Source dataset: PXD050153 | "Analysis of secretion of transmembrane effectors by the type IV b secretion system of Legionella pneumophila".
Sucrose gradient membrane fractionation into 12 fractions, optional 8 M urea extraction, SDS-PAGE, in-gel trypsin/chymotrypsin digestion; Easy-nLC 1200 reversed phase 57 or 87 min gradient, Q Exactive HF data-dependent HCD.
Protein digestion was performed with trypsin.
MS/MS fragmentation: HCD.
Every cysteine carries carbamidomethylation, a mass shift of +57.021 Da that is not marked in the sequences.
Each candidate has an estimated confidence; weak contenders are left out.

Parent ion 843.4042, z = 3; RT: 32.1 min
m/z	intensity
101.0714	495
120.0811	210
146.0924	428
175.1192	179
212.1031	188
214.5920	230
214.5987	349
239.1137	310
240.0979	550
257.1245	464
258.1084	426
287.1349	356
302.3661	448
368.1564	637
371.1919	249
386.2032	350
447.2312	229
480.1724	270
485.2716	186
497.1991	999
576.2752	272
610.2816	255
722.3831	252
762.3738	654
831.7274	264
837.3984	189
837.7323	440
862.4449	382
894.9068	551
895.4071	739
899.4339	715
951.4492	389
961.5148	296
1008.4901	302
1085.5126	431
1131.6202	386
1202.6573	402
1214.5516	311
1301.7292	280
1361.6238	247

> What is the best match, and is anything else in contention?
QQQELIANNQFEWHSVENASR (confident)

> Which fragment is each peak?
y1 = 175.1192, y4 = 447.2312, y5 = 576.2752, y7 = 762.3738, y8 = 899.4339, y9 = 1085.5126, y10 = 1214.5516, y11 = 1361.6238, y15^2 = 894.9068, y16^2 = 951.4492, b2 = 257.1245, b2-H2O = 239.1137, b2-NH3 = 240.0979, b3-NH3 = 368.1564, b4-NH3 = 497.1991, b5-NH3 = 610.2816, b6-H2O = 722.3831, a1 = 101.0714, p-H2O^3 = 837.3984, p-NH3^3 = 837.7323, internal-QE = 258.1084, internal-QEL = 371.1919, F immonium = 120.0811, y15^2 13C = 895.4071

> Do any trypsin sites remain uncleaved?
Missed sites: 0.

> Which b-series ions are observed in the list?
b2.

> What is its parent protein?
Periplasmic chaperone PpiD (JBJ86_07665, A0AAN5PJ34), residues 519 to 539 (not unique: other genes encoding it, 3).

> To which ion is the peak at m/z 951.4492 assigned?
You are looking at y16^2 at m/z 951.4492, which corresponds to the last 16 residues (IANNQFEWHSVENASR), charge 2+.